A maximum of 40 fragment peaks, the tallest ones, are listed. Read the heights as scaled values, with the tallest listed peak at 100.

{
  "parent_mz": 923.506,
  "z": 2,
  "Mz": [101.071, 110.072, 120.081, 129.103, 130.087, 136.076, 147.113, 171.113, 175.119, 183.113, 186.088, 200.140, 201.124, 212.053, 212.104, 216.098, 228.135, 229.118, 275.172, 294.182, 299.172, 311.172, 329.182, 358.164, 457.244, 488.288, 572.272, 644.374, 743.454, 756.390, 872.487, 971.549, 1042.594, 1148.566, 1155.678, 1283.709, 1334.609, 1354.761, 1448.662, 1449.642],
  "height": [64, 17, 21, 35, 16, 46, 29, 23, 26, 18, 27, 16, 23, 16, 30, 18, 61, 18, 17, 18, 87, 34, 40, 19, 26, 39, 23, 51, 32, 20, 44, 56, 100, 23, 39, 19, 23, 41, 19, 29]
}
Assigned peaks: y1 = 147.11, y2 = 275.17, y4 = 488.29, y6 = 644.37, y7 = 743.45, y8 = 872.49, y9 = 971.55, y10 = 1042.59, y11 = 1155.68, y13 = 1354.76, b2 = 228.14, b3 = 329.18, y1-H2O = 129.10, y1-NH3 = 130.09, b3-H2O = 311.17, a2 = 200.14, int. AV = 171.11, int. VE-CO = 201.12, int. NT = 216.10, int. VE = 229.12, imm. Q = 101.07, imm. Y = 136.08
Proposed peptide: LNTYAQLAVEVGVNVQK
Match confidence: confident, 99%
Close rivals: none found
PTMs: none; Monoisotopic mass: 1844.9996 Da; Bond coverage: 12 of 16; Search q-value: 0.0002; Source protein: Aminopeptidase AmpS (ampS, P39762); Neutral mass: 1844.997 Da; Order not shown by the fragments: L1-N2, A5-Q6, G12-V13, N14-V15

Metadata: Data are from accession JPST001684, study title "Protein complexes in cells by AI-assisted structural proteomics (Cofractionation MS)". The sample derives from Bacillus subtilis subsp. subtilis str. 168. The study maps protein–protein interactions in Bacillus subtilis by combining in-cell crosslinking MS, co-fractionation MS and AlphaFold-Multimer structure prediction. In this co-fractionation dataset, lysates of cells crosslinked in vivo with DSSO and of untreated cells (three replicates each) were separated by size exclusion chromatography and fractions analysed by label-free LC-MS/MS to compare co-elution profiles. Sample details: strain: 168. Enzymatic digestion was performed using trypsin. These spectra were measured on Q Exactive.